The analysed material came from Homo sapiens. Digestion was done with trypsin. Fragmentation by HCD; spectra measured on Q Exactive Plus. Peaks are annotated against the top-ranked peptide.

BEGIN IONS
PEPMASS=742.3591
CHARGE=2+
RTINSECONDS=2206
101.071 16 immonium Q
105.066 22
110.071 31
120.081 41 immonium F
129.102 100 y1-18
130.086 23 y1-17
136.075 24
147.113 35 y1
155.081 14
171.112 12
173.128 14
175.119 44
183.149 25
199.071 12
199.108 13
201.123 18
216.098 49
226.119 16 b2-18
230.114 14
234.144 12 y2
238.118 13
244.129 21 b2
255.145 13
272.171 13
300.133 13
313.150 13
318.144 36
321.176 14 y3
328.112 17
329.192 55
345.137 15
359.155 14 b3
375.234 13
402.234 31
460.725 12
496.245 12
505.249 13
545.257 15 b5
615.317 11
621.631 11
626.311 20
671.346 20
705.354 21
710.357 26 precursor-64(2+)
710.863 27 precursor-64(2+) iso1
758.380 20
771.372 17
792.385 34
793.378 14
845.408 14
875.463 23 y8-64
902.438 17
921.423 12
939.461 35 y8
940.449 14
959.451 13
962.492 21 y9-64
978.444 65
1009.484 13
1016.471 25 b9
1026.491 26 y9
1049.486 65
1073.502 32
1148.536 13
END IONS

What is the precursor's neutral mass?
Neutral mass: 1482.704 Da; formula: (m/z − 1.00728) × 2.

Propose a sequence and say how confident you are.
* KDDVSPVM(+15.99)QFSSK [0.99]

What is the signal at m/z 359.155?
What appears at m/z 359.155 is b3, namely the first 3 residues (KDD), charge 1+.

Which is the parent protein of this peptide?
Protein-associating with the carboxyl-terminal domain of ezrin (SCYL3, Q8IZE3), residues 703 to 715.

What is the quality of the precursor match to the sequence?
The calculated value is m/z 742.3585, and the resulting error is +0.8 ppm.

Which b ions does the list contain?
b2, b3, b5 and b9.